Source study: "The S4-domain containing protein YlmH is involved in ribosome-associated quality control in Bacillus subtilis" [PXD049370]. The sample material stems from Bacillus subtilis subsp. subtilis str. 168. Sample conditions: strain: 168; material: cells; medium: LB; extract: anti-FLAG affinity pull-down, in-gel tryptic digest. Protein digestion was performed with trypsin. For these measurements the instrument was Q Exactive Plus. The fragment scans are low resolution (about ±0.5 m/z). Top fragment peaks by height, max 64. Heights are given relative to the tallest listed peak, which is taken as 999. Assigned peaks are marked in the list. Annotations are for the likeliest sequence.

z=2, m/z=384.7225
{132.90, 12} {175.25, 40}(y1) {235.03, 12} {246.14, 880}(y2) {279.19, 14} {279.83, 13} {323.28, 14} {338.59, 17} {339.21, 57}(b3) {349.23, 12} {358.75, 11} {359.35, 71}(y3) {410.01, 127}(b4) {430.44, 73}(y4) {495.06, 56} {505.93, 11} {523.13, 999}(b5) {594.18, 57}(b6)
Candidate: (pyro)-QVQAIAR
Conf.: confident, 99%
PTMs: cyclisation to pyroglutamate on the N-terminus
Calculated monoisotopic mass: 767.4290 Da
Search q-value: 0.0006
From protein: Ribosomal silencing factor RsfS (rsfS, P54457)
Order not fixed by the main ion series: Q1-Q3